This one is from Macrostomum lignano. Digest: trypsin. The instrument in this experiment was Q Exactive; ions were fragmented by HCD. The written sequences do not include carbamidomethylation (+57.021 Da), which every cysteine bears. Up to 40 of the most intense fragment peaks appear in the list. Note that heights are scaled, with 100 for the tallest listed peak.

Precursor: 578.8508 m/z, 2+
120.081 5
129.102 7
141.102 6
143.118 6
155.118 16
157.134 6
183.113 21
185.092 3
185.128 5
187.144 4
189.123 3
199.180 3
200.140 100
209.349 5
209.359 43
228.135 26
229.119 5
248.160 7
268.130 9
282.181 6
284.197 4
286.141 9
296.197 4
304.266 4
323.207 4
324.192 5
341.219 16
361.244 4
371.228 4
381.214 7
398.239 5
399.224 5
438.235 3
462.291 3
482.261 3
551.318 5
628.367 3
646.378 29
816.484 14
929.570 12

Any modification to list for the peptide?
No, nothing to report.

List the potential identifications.
NLLGLPSTITK
Reliability: 0.99

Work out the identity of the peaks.
129.102 [y1-H2O], 185.092 [int PS], 200.140 [a2], 228.135 [b2], 248.160 [y2], 268.130 [int PST-H2O], 284.197 [int LLG], 286.141 [int PST], 323.207 [b3-H2O], 324.192 [b3-NH3], 341.219 [b3], 361.244 [y3], 371.228 [y7-H2O++], 381.214 [b4-NH3], 398.239 [b4], 399.224 [int LPST], 462.291 [y4], 628.367 [y6-H2O], 646.378 [y6], 816.484 [y8], 929.570 [y9]

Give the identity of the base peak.
The m/z 200.140 peak is a2, meaning the first 2 residues (NL), charge 1+, minus CO.

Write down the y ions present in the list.
y2, y3, y4, y6, y8 and y9.

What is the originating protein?
Leucine-rich repeat protein (A0A1I8HRG4), residues 230 to 240; number of other genes with the same peptide: 3.

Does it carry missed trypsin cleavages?
No, none.